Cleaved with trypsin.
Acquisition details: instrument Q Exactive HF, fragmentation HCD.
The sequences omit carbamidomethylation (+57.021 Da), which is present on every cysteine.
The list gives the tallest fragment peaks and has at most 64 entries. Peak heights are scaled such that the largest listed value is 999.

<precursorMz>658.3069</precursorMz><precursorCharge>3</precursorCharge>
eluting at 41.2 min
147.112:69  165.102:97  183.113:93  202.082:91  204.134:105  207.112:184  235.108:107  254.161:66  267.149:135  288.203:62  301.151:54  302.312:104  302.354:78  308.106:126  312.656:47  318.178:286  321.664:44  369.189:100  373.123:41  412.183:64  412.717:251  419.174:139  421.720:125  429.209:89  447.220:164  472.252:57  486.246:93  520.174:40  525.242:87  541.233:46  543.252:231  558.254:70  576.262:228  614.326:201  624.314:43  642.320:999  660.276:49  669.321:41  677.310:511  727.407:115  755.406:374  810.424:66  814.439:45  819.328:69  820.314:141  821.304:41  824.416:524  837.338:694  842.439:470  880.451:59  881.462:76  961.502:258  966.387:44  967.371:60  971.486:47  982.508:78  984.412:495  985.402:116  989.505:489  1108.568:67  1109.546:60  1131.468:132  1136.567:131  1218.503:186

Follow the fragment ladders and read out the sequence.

A neutral mass of 1971.899 Da follows from the precursor at m/z 658.3069 with charge 3+.

Reading the y ions from the C-terminus, with water plus a proton (19.018) as the start:
y1 147.112: +128.094 = K
y2 204.134: +57.022 = G
y3 318.178: +114.044 = N
y4 447.220: +129.042 = E
y5 576.262: +129.042 = E
y6 677.310: +101.048 = T
y7 837.338: +160.028 = C(+57.02)
y8 984.412: +147.074 = F
y9 1131.468: +147.056 = F
y10 1218.503: +87.035 = S
From the final y ion to the full peptide (MH+): 754.40 = a stretch that the mass alone does not identify

Take a proton (1.007) as the start and read the b series from the N-terminus:
b2 254.161: +253.154 = possibly P + R (order not shown)
b3 369.189: +115.028 = D
b5 543.252: +174.063 = tentatively S + S
b6 642.320: +99.068 = V
b7 755.406: +113.086 = L/I
b8 842.439: +87.033 = S
b9 989.505: +147.066 = F
b10 1136.567: +147.062 = F

Sequence with mass gaps: [gap 253.154]D[gap 174.063]VLSFFCTEENGK. L stands for leucine or isoleucine, which have the same mass.

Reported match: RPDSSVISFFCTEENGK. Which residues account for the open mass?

RP accounts for the 253.154 gap (calc. 253.154).
SS accounts for the 174.063 gap (calc. 174.064).
Total: 1971.900 Da calculated, 1971.899 Da from the precursor.

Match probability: 99%
Peak identities:
147.112	y1
204.134	y2
318.178	y3
447.220	y4
576.262	y5
677.310	y6
837.338	y7
419.174	y7^2
984.412	y8
1131.468	y9
1218.503	y10
254.161	b2
369.189	b3
543.252	b5
642.320	b6
321.664	b6^2
755.406	b7
842.439	b8
421.720	b8^2
989.505	b9
1136.567	b10
301.151	y3-17
429.209	y4-18
558.254	y5-18
660.276	y6-17
819.328	y7-18
820.314	y7-17
966.387	y8-18
967.371	y8-17
525.242	b5-18
624.314	b6-18
312.656	b6-18^2
824.416	b8-18
412.717	b8-18^2
971.486	b9-18
486.246	b9-18^2
614.326	a6
727.407	a7
814.439	a8
207.112	int(SF-28)
235.108	int(SF)
308.106	int(FC)
520.174	int(CTEE)